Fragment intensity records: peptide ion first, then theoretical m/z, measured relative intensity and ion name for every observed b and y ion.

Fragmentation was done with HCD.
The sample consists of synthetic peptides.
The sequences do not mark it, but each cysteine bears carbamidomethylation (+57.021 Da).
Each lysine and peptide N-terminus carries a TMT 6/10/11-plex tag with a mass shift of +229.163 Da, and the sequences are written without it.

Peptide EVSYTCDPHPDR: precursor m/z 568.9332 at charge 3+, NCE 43
175.1190|1000 y1
262.6324|120 y4^2
290.1459|60 y2
359.2128|610 b1
387.1987|710 y3
458.2812|350 b2
524.2576|90 y4
545.3132|530 b3
621.3104|290 y5
708.3766|100 b4
809.4243|30 b5
1084.4818|30 b7

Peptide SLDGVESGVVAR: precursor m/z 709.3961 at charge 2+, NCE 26
175.1190|230 y1
246.1561|20 y2
317.2022|130 b1
345.2245|30 y3
430.2863|110 b2
501.3144|30 y5
545.3132|990 b3
588.3464|290 y6
602.3347|40 b4
701.4031|120 b5
717.3890|70 y7
816.4574|20 y8
830.4457|240 b6
873.4789|1000 y9
917.4777|30 b7
974.4992|150 b8
988.5058|150 y10
1073.5676|180 b9
1101.5898|140 y11
1172.6360|120 b10
1243.6731|140 b11

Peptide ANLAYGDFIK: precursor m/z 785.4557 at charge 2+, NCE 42
301.2073|530 b1
376.2757|640 y1
415.2502|1000 b2
489.3598|180 y2
528.3343|610 b3
599.3714|580 b4
636.4282|330 y3
751.4551|50 y4
762.4348|130 b5
808.4766|150 y5
819.4562|50 b6
934.4832|400 b7
971.5400|110 y6
1042.5770|70 y7
1081.5516|70 b8
1155.6611|20 y8
1194.6356|20 b9
1269.7041|20 y9

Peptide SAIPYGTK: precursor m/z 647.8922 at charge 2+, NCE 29
317.2022|60 b1
376.2757|50 y1
388.2393|240 b2
397.7341|30 y5^2
477.3234|20 y2
501.3234|850 b3
534.3448|70 y3
697.4082|40 y4
761.4395|30 b5
794.4610|1000 y5
907.5450|70 y6
919.5087|20 b7
978.5822|50 y7

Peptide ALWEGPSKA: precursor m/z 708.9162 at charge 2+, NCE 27
301.2073|470 b1
414.2914|640 b2
447.3128|50 y2
600.3707|390 b3
631.3976|240 y4
664.3923|670 b8^2
688.4191|1000 y5
729.4133|920 b4
786.4348|210 b5
817.4617|350 y6
1003.5410|330 y7
1116.6251|210 y8